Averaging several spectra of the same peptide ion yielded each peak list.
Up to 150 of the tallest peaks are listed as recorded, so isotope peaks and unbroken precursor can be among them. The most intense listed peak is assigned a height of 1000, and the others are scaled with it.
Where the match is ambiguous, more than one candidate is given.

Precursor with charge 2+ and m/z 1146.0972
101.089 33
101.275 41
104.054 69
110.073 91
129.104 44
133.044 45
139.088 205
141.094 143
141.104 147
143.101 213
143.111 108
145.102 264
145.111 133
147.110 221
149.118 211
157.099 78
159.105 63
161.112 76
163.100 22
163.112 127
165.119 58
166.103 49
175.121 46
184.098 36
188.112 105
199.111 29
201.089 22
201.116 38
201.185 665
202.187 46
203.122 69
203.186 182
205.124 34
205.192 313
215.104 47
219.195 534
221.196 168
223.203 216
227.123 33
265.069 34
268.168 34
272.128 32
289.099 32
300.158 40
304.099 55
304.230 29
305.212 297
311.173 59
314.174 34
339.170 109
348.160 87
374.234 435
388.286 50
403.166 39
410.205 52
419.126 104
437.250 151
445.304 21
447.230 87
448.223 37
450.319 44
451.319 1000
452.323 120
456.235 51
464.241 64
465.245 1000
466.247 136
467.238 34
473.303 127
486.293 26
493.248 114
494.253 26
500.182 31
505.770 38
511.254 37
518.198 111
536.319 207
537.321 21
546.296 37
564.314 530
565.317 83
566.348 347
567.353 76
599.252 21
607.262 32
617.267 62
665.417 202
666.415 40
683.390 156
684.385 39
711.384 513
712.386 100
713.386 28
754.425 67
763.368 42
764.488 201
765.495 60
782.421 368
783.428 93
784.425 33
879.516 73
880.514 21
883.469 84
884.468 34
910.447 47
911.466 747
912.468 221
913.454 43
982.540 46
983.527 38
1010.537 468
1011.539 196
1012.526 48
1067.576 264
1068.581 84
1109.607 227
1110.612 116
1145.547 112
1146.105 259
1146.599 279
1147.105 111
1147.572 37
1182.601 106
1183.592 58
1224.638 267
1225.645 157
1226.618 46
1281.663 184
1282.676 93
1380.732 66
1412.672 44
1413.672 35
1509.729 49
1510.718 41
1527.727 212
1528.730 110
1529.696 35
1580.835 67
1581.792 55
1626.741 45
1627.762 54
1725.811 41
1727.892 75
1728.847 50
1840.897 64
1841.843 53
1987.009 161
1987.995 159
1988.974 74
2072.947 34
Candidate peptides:
  (+304.21)-C(+57.02)VFAEVVDGMDVVDK(+304.21) (confidence 99%)
Elemental formula: C86[13C]14H163N23[15N]2O31S2
Bond coverage: 14 of 14
Order taken from the database: none
Matched peaks:
M immonium: 104.05
C(cam) immonium: 133.04
int(AE): 201.09
int(VD): 215.10
int(VDG): 272.13
int(AEV): 300.16
int(DGM): 304.10
cleaved tag: 305.21
int(VVD): 314.17
int(FAE): 348.16
int(VDGM): 403.17
int(DGMD): 419.13
a(1): 437.25
int(VFAE): 447.23
y(1): 451.32
y(1)+i: 452.32
b(1): 465.25
b(1)+i: 466.25
a(2): 536.32
a(2)+i: 537.32
b(2)-H2O: 546.30
b(2): 564.31
b(2)+i: 565.32
y(2): 566.35
y(2)+i: 567.35
y(3): 665.42
y(3)+i: 666.42
a(3): 683.39
a(3)+i: 684.39
b(3): 711.38
b(3)+i: 712.39
b(3)+2i: 713.39
a(4): 754.43
y(4): 764.49
y(4)+i: 765.50
b(4): 782.42
b(4)+i: 783.43
b(4)+2i: 784.43
y(5): 879.52
y(5)+i: 880.51
a(5): 883.47
a(5)+i: 884.47
b(5): 911.47
b(5)+i: 912.47
a(6): 982.54
a(6)+i: 983.53
b(6): 1010.54
b(6)+i: 1011.54
b(6)+2i: 1012.53
y(7): 1067.58
y(7)+i: 1068.58
b(7): 1109.61
b(7)+i: 1110.61
p^2: 1146.11
p^2+i: 1146.60
p^2+2i: 1147.11
y(8): 1182.60
y(8)+i: 1183.59
b(8): 1224.64
b(8)+i: 1225.65
b(9): 1281.66
b(9)+i: 1282.68
y(10): 1380.73
b(10): 1412.67
b(10)+i: 1413.67
b(11): 1527.73
b(11)+i: 1528.73
y(12): 1580.84
y(13): 1727.89
b(14): 1840.90

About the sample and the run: The sample was prepared from Escherichia coli. MS2 fragmentation method: HCD.